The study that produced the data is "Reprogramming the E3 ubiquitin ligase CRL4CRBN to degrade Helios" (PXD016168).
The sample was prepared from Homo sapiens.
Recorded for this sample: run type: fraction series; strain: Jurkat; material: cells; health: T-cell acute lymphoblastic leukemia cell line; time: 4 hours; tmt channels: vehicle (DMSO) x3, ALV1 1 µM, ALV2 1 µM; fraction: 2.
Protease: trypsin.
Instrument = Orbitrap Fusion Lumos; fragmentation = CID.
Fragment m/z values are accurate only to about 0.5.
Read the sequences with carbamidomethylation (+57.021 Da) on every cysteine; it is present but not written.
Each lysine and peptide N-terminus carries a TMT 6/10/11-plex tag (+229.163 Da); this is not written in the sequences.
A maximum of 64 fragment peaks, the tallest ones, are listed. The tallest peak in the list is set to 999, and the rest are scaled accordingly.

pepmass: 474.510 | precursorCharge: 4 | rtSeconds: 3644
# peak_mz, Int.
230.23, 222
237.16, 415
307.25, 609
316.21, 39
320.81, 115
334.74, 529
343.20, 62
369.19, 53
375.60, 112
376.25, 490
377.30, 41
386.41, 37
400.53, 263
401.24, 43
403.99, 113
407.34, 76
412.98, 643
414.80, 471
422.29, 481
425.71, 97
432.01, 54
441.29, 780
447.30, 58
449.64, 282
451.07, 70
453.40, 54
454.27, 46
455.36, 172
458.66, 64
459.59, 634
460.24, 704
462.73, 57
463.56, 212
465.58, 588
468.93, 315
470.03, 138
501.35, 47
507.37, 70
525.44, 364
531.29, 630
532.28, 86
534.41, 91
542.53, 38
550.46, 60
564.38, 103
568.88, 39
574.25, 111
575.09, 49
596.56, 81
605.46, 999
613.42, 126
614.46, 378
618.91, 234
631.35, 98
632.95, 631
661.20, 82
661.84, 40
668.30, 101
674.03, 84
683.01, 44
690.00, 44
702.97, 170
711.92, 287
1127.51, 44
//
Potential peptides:
* VAMHCLWHGTPK 0.99
Elemental formula: C80[13C]8H137N21[15N]2O19S2
Explained intensity: 46%
Cleavages seen: 8 of 11
Protein's organism: Homo sapiens
Residues whose order the peaks leave open: V1-M3, L6-W7
Explained peaks:
ion	m/z
y2(2+)	237.16
y4(2+)	316.21
b4(2+)	334.74
y1	376.25
y1 13C	377.30
b5(2+)	414.80
b8(3+)	422.29
b9(3+)	441.29
y2-H2O	455.36
b3	531.29
b3 13C	532.28
y7(2+)	534.41
b7(2+)	564.38
y3	574.25
y3 13C	575.09
y4-H2O	613.42
y8(2+)	614.46
y4	631.35
b8(2+)	632.95
b9(2+)	661.20
b4	668.30
y9-H2O(2+)	674.03
y9(2+)	683.01
b10-H2O(2+)	702.97
b10(2+)	711.92
b7	1127.51